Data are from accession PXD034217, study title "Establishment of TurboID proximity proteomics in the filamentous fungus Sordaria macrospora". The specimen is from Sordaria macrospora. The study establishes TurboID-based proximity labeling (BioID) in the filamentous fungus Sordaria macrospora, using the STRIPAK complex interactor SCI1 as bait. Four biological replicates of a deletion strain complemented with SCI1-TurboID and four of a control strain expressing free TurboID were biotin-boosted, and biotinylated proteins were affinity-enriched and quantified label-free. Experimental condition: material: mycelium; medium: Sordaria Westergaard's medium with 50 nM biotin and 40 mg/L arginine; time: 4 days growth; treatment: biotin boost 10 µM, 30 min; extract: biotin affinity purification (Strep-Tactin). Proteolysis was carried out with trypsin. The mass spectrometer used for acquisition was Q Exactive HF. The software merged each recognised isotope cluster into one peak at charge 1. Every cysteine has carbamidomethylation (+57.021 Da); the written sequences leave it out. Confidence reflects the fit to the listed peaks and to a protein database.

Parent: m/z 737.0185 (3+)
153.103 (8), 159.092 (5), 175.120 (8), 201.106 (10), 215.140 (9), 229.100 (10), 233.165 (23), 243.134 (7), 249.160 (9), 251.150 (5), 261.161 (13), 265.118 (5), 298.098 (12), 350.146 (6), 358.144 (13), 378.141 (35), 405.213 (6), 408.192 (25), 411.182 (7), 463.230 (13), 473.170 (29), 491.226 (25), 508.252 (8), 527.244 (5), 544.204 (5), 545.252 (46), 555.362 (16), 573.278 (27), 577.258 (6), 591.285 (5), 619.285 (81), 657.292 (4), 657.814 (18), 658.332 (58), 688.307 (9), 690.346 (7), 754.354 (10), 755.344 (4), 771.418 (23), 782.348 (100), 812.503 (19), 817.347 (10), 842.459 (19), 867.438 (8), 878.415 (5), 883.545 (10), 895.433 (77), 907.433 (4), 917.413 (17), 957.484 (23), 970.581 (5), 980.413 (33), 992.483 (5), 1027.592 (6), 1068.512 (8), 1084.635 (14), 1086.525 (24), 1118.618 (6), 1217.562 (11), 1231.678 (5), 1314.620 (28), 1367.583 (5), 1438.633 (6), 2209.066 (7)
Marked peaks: {"y3": 408.19, "y4": 545.25, "y5": 658.33, "y6": 771.42, "y7": 842.46, "y8": 957.48, "y9": 1086.53, "y10": 1217.56, "y11": 1314.62, "y11²⁺": 657.81, "b3": 378.14, "b4": 491.23, "b5": 619.29, "b6": 782.35, "b7": 895.43, "b8": 992.48, "b12": 1438.63, "y4-H2O": 527.24, "y9-H2O": 1068.51, "a3": 350.15, "a4": 463.23, "a5": 591.29, "a6": 754.35, "a7": 867.44, "int. PM-CO": 201.11, "int. PM": 229.10, "int. HL": 251.15, "int. HC": 298.10, "int. PME": 358.14, "int. LQY": 405.21, "int. IHC": 411.18, "int. PMED": 473.17, "int. EHLQ": 508.25, "int. PMEDA": 544.20, "int. PMEDAI": 657.29}
Best candidate: [-17.0265]-QEHLQYLPMEDAIIHCTK, probability 0.99
Modified residues: cyclisation to pyroglutamate on the N-terminus; Chemical formula: C97H149N25O30S2; Calculated mass: 2208.0344 Da; Precursor error: -0.3 ppm; Matched intensity: 72%; Cleavages seen: 13 of 17; Protein: Phosphoketolase (SMACR_06396, A0A8S8ZI62); Order taken from the database: Q1-H3, C16-K18